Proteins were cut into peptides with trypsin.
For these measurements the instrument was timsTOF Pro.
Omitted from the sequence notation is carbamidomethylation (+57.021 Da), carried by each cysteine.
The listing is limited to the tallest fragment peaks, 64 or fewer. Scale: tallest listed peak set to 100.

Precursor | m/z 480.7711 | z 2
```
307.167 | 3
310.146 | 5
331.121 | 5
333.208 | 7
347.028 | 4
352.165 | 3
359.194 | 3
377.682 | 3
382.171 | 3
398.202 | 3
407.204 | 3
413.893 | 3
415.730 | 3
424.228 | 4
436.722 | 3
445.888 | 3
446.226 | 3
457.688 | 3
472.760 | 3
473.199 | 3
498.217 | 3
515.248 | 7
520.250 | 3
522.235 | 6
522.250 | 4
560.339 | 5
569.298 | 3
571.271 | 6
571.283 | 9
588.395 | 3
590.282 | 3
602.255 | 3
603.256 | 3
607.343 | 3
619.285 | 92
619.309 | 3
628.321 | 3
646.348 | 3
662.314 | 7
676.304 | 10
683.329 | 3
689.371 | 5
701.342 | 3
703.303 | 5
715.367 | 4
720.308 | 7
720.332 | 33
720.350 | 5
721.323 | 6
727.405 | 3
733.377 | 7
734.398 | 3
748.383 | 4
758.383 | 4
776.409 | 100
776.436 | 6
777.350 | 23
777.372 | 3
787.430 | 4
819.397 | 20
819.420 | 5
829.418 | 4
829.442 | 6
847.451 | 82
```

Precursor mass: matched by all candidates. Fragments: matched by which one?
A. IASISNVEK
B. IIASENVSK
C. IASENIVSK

C, sequence IASENIVSK. The b and y ion matches total 4 for A, 5 for B and 9 for C.

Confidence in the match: confident, 99%
Fragment matches: int. SEN 331.121, y(3) 333.208, y(8)^2 424.228, b(5)-17 498.217, b(5) 515.248, y(5) 560.339, b(6) 628.321, y(6) 689.371, b(7) 727.405, y(7) 776.409, y(8)-18 829.442, y(8) 847.451